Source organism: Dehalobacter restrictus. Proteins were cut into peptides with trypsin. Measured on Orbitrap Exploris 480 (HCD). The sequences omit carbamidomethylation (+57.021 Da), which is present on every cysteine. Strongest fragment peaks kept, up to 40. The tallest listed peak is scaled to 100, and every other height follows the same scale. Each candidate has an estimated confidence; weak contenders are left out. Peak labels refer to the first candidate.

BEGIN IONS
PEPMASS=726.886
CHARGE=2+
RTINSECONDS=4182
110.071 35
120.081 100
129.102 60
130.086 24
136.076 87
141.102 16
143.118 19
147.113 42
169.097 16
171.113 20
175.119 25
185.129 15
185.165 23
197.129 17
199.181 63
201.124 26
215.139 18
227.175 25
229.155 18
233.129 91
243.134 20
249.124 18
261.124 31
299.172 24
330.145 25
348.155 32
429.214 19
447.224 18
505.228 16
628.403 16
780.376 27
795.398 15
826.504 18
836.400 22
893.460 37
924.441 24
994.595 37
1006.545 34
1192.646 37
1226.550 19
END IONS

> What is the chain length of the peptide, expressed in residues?
12 residues long.

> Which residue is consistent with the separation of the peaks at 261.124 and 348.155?
Measured gap 87.031 versus residue mass 87.032: a match to serine (S).

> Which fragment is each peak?
120.081 F immonium | 129.102 y1-H2O | 130.086 y1-NH3 | 136.076 Y immonium | 147.113 y1 | 199.181 internal IL-CO | 215.139 internal EI-CO | 227.175 internal IL | 233.129 a2 | 243.134 internal EI | 261.124 b2 | 330.145 b3-H2O | 348.155 b3 | 429.214 b4-H2O | 447.224 b4 | 505.228 internal LFDE | 780.376 y6 | 893.460 y7 | 1006.545 y8 | 1192.646 y10

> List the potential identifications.
PYSVILFDEIEK (prob. 99%)

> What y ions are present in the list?
y1, y6, y7, y8 and y10.

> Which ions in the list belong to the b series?
b2, b3 and b4.

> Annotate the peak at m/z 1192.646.
The m/z 1192.646 peak is y10, meaning the last 10 residues (SVILFDEIEK), charge 1+.

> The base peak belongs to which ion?
m/z 120.081 = F immonium; the immonium ion of phenylalanine.